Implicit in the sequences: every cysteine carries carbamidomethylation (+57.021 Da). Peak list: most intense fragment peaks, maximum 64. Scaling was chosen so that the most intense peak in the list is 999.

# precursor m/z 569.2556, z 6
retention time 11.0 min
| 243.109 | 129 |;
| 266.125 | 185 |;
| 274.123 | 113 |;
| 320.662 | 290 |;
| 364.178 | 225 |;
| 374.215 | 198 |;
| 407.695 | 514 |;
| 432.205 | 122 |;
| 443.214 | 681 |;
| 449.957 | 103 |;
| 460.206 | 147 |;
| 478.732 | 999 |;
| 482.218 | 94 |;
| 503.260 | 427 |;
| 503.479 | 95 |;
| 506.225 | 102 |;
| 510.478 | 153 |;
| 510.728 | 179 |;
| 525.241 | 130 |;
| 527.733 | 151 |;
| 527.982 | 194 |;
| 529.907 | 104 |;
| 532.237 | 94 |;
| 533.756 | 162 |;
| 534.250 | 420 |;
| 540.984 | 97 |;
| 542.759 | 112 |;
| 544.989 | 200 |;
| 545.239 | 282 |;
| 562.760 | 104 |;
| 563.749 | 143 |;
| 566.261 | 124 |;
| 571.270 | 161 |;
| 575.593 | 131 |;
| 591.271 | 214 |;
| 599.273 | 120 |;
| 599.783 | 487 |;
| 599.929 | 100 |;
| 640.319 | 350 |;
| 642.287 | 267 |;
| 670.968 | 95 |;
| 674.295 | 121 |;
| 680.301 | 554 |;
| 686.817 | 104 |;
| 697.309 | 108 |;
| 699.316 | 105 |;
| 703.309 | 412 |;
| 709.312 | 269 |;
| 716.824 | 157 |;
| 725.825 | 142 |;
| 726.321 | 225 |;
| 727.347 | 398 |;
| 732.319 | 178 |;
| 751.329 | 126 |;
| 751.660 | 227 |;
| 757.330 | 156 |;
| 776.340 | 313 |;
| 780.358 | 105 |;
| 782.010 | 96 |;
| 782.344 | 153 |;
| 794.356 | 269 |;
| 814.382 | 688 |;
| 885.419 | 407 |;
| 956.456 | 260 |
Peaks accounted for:
mz,ion
374.22,y3+
503.26,y4+
640.32,y5+
320.66,y5++
727.35,y6+
364.18,y6++
814.38,y7+
407.70,y7++
885.42,y8+
443.21,y8++
956.46,y9+
478.73,y9++
542.76,y10++
571.27,y11++
599.78,y12++
686.82,y14++
266.13,b3+
460.21,b5+
274.12,b6++
725.83,b15++
794.36,b16++
529.91,b16+++
575.59,b17+++
599.27,b18+++
642.29,b19+++
680.30,b20+++
709.31,b21+++
757.33,b23+++
776.34,b24+++
533.76,y10-H2O++
534.25,y10-NH3++
562.76,y11-NH3++
591.27,y12-NH3++
716.82,b15-H2O++
566.26,p-H2O^6
243.11,int(GGQ)
726.32,b15++ 13C
Proposed sequence: AGHGHSAESSRQSGTHHAENSSGGQAASSHEQAR
How sure: 0.99
Modifications: none | Formula: C132H204N54O54 | Theoretical neutral mass: 3409.4877 Da | Precursor error: +0.7 ppm | Explained intensity: 73% | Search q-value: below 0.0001 | Protein match: Filaggrin (FLG, P20930) | Protein's organism: Homo sapiens | Neutral mass: 3409.490 Da

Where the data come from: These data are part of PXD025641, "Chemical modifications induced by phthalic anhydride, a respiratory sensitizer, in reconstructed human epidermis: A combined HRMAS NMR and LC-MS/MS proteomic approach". Source organism: Homo sapiens. The sample: material: reconstructed human epidermis. Enzymatic digestion was performed using trypsin. What were the spectra measured on? Q Exactive HF.